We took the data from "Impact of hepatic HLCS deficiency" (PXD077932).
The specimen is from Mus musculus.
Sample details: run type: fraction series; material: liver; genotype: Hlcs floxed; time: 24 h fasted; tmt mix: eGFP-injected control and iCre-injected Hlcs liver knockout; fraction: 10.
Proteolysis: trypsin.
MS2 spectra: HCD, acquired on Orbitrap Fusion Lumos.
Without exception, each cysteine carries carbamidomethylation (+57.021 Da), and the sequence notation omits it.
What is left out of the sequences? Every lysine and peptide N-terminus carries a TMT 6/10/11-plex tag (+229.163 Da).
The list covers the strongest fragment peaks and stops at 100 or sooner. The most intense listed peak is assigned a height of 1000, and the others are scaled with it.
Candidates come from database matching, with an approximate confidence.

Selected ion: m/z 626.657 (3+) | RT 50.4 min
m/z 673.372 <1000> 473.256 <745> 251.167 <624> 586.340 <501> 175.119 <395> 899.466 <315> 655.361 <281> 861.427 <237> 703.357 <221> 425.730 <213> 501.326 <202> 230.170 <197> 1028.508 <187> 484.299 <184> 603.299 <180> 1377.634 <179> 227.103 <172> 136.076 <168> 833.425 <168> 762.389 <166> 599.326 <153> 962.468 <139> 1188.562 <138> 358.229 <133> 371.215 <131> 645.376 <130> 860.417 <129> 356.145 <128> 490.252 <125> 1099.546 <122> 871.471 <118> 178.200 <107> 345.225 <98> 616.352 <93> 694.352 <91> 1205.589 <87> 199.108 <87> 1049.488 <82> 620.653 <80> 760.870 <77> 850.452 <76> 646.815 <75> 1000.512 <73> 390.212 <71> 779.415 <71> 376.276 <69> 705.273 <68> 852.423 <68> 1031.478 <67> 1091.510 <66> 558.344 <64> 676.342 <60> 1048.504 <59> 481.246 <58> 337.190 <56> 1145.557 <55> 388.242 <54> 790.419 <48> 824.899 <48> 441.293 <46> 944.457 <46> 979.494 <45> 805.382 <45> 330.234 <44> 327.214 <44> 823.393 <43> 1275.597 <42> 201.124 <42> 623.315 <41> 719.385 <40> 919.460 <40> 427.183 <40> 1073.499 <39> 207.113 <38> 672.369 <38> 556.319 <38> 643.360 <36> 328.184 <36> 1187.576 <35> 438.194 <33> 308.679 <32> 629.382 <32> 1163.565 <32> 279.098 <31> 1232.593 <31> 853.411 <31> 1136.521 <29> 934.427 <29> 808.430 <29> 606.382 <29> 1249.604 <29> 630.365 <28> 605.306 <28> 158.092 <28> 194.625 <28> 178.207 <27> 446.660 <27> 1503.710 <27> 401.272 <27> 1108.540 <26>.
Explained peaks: imm Y (136.076), y1-NH3 (158.092), y1 (175.119), y3^2 (194.625), int. PE-CO (199.108), int. LS (201.124), int. PE (227.103), cleaved tag (230.170), y4^2 (251.167), int. YD (279.098), y5^2 (308.679), int. LGR (327.214), a1 (330.234), int. PEE (356.145), b1 (358.229), y3-NH3 (371.215), y3 (388.242), y6^2 (390.212), y7^2 (425.730), int. PEEA (427.183), b2 (473.256), y8-H2O^2 (481.246), y4-NH3 (484.299), y8^2 (490.252), y4 (501.326), a3 (558.344), b3 (586.340), y5-NH3 (599.326), y10^2 (603.299), y5 (616.352), precursor-H2O^3 (620.653), a4 (645.376), y11^2 (646.815), b4-H2O (655.361), b4 (673.372), y12-H2O^2 (694.352), y12^2 (703.357), int. PEEAYD (705.273), y13^2 (760.870), y6-NH3 (762.389), y6 (779.415), y7-NH3 (833.425), y7 (850.452), b13^2 (852.423), a6 (871.471), b6 (899.466), y8-NH3 (962.468), y8 (979.494), a7 (1000.512), b7 (1028.508), y9-NH3 (1091.510), b8 (1099.546), y9 (1108.540), y10-H2O (1187.576), y10-NH3 (1188.562), y10 (1205.589), y11-NH3 (1275.597), b10 (1377.634), y13-NH3 (1503.710)
Best candidate: QDLSPEEAYDLGRR - firm
PTMs: only the fixed ones
Chemical formula: C77[13C]4H129N22[15N]O28
Calculated monoisotopic mass: 1876.9482 Da
Matched intensity: 81%
Cleavages seen: 12 of 13
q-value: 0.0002
Precursor neutral mass: 1876.949 Da